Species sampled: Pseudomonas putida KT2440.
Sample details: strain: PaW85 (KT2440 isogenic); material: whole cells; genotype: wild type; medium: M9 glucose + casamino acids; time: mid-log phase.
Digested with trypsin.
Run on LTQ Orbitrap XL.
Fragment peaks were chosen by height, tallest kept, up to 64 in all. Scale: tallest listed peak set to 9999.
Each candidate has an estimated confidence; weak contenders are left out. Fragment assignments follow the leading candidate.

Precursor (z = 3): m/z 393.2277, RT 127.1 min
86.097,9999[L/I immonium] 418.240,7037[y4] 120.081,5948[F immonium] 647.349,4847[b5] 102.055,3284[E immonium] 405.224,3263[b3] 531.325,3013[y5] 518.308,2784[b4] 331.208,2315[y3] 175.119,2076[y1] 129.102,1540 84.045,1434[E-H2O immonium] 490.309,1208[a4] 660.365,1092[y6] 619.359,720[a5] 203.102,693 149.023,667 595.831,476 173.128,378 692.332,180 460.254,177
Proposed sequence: RFTIELSGVR (confidence 99%)
Chemical formula: C52H88N16O15
Monoisotopic mass: 1176.6615 Da
Intensity explained: 92%
Cleavages seen: 6 of 9
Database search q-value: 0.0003
From protein: Ubiquinone/menaquinone biosynthesis C-methyltransferase UbiE (ubiE, Q88D17)
Organism: Pseudomonas putida
Residues whose order the peaks leave open: R1-T3, G8-V9